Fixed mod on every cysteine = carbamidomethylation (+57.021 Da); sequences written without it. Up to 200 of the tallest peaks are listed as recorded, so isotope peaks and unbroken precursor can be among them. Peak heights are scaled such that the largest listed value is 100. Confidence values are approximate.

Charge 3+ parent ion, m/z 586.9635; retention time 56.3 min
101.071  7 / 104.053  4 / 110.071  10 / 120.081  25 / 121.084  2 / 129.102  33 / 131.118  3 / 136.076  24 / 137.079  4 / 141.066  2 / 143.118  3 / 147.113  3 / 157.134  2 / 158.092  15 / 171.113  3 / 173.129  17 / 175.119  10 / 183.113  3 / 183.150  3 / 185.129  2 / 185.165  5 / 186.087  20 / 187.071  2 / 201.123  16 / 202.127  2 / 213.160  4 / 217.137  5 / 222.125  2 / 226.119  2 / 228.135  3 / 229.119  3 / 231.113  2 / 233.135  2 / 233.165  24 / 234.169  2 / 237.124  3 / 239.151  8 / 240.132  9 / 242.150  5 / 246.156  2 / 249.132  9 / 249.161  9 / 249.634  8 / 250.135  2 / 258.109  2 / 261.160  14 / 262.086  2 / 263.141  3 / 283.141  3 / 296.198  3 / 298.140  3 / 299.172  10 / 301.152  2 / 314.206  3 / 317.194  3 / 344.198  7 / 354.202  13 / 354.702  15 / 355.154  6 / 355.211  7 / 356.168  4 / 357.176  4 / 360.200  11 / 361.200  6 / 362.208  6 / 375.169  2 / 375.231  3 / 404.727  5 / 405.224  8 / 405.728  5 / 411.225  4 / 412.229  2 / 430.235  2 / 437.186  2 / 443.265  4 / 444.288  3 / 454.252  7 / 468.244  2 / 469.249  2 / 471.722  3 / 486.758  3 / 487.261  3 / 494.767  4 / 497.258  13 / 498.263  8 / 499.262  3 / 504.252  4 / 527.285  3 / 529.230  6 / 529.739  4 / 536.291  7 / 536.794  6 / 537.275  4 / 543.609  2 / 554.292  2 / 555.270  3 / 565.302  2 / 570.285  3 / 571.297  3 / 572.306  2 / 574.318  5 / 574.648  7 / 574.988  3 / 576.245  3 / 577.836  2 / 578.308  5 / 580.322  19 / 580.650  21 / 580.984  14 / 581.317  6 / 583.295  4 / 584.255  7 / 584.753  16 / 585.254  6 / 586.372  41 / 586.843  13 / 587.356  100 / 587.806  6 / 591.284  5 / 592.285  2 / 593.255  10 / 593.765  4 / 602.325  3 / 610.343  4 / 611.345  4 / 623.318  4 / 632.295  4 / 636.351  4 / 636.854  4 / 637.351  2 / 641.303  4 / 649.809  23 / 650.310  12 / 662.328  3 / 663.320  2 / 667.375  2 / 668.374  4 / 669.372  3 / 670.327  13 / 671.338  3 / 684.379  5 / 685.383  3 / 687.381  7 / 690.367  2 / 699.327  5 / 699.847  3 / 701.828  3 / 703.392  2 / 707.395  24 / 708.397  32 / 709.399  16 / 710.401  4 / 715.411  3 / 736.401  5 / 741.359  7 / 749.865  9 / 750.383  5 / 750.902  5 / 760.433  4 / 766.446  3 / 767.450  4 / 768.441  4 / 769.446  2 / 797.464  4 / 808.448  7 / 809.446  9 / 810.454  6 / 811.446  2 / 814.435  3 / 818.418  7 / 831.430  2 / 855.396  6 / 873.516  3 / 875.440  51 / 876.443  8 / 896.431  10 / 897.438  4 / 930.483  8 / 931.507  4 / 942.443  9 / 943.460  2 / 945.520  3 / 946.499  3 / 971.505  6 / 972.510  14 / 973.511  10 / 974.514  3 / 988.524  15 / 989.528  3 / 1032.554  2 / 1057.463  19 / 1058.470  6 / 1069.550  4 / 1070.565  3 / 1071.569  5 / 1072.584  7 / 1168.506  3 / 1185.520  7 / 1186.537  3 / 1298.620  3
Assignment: LFTVLQDSNASEHAAR (prob. 99%)
Mods: none
Formula: C75H119N23O26
Mass error: -0.6 ppm
Explained intensity: 22%
Bond coverage: 14 of 15
Protein: ATP synthase gamma chain (atpG, A0A6N2U4B6)
Taxon: Bacteroides intestinalis
Order not fixed by the main ion series: L1-F2
Peaks accounted for:
F immonium: 120.081
a2: 233.165
y12^2+: 649.809
y10: 1057.463
y11-NH3^2+: 584.753
y1-NH3: 158.092
b2: 261.160
y6: 670.327
y12^2+ 13C: 650.310
H immonium: 110.071
y1: 175.119
y14^2+: 749.865
y9: 942.443
y4: 454.252
Q immonium: 101.071
b3-H2O: 344.198
y11-H2O^2+: 584.255
y11: 1185.520
y7: 741.359
b3: 362.208
y11-NH3^2+ 13C: 585.254
y10 13C: 1058.470
y10^2+: 529.230
y8: 855.396
int. LQD: 357.176
y12-NH3^2+: 641.303
b4-H2O: 443.265
y5: 583.295
y12: 1298.620
y3: 317.194
y11-NH3: 1168.506
int. TVL-H2O: 296.198
int. TVL: 314.206
y9^2+: 471.722
y5-H2O^2+: 283.141
y2: 246.156
a2 13C: 234.169
F immonium 13C: 121.084
Apparently also in the isolation window: QKDLSIVYTPLHGAGR, charge 3, m/z 585.66; its peaks: y4 360.200, y5 497.258, b5 572.306, y6 610.343, b6 685.383, y7 707.395, y9 971.505

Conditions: Digested with trypsin. Instrument used: Orbitrap Exploris 480. Fragmentation used: HCD.